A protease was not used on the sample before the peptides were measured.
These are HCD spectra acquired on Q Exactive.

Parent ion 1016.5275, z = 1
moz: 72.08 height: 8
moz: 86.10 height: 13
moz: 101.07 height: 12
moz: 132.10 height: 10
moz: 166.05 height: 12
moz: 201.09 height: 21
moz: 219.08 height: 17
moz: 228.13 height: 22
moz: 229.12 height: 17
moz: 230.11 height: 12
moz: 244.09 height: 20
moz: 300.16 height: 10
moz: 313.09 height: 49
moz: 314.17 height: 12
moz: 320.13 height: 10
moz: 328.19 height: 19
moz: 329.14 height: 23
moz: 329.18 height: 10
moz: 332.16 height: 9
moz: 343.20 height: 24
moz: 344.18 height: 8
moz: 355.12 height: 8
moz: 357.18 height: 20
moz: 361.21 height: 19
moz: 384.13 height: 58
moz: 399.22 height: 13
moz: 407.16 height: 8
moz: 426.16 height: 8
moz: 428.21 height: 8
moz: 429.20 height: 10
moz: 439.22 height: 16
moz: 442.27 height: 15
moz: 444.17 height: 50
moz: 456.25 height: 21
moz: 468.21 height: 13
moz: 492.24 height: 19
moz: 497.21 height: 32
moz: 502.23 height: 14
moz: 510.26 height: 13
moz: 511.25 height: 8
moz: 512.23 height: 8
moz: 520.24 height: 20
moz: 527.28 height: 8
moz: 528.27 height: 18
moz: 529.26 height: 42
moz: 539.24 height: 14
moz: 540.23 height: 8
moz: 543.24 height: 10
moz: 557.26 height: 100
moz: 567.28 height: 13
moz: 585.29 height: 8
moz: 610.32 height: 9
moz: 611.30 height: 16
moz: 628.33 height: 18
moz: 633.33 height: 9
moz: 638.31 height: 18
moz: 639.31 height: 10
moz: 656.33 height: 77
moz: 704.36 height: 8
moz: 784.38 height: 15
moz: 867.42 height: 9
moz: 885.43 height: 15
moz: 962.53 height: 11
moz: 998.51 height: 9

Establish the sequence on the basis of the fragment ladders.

From precursor m/z 1016.5275 and charge 1+, the neutral mass comes to 1015.520 Da.

The b ions, taken from the N-terminus, build up from a proton (1.007):
b2 201.09: +200.08 = possibly A + E (order not shown)
b3 329.14: +128.05 = Q
b4 444.17: +115.03 = D
b5 557.26: +113.09 = L/I
b6 656.33: +99.07 = V
b7 784.38: +128.05 = Q
b8 885.43: +101.05 = T
From the last b ion to the whole peptide (MH+, less water): 113.09 = L/I

So far the sequence reads <gap 200.08>QDLVQTL, with masses in place of the unread parts. Mass does not tell L from I, so L stands for either.

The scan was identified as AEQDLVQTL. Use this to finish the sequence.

AE accounts for the 200.08 gap (calc. 200.080).
Calculated mass 1015.519 Da; observed 1015.520 Da.

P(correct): 0.99
What each peak is: 557.26 -> b5; 656.33 -> b6; 444.17 -> b4; 529.26 -> a5; 343.20 -> y3-H2O; 329.14 -> b3; 456.25 -> int. QDLV; 201.09 -> b2; 357.18 -> int. QDL; 328.19 -> int. DLV; 361.21 -> y3; 628.33 -> a6; 638.31 -> b6-H2O; 784.38 -> b7; 442.27 -> y4-H2O; 885.43 -> b8; 86.10 -> immonium L/I; 101.07 -> immonium Q; 132.10 -> y1; 329.18 -> int. VQT; 867.42 -> b8-H2O; 998.51 -> precursor-H2O; 72.08 -> immonium V; 540.23 -> b5-NH3; 426.16 -> b4-H2O